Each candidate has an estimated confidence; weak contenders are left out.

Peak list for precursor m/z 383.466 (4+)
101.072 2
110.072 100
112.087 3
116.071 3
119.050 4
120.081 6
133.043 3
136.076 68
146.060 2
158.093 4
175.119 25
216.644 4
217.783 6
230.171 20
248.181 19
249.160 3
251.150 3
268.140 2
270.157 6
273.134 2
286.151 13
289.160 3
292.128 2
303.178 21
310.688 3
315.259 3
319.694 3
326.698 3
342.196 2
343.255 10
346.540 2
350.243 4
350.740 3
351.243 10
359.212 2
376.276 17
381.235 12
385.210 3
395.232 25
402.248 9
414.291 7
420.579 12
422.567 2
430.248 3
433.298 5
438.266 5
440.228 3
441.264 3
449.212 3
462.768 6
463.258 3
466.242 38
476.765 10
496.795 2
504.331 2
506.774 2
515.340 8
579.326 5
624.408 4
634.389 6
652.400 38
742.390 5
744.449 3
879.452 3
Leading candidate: [+229.1629]-LATHHYLYQR (near certain)
PTMs: a TMT 6/10/11-plex tag on the N-terminus; Chemical formula: C68[13C]4H108N19[15N]O17; Intensity explained: 69%; Cleavages seen: 9 of 9; Taxon: Rattus norvegicus; Precursor neutral mass: 1529.835 Da
Annotated peaks:
- 110.072: imm H
- 136.076: imm Y
- 652.400: b4
- 466.242: y3
- 175.119: y1
- 395.232: b5^2
- 303.178: y2
- 230.171: whole tag
- 286.151: y2-NH3
- 343.255: b1
- 476.765: b6^2
- 515.340: b3
- 414.291: b2
- 634.389: b4-H2O
- 579.326: y4
- 742.390: y5
- 624.408: a4
- 158.093: y1-NH3
- 440.228: y6^2
- 112.087: imm R-NH3
- 449.212: y3-NH3
- 315.259: a1
- 879.452: y6
- 292.128: YQ internal
- 101.072: imm Q

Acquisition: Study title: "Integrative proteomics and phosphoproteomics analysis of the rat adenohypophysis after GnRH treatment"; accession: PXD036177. The material is from Rattus norvegicus. The proteins underwent trypsin digestion. Fragmentation: HCD; instrument: Q Exactive HF.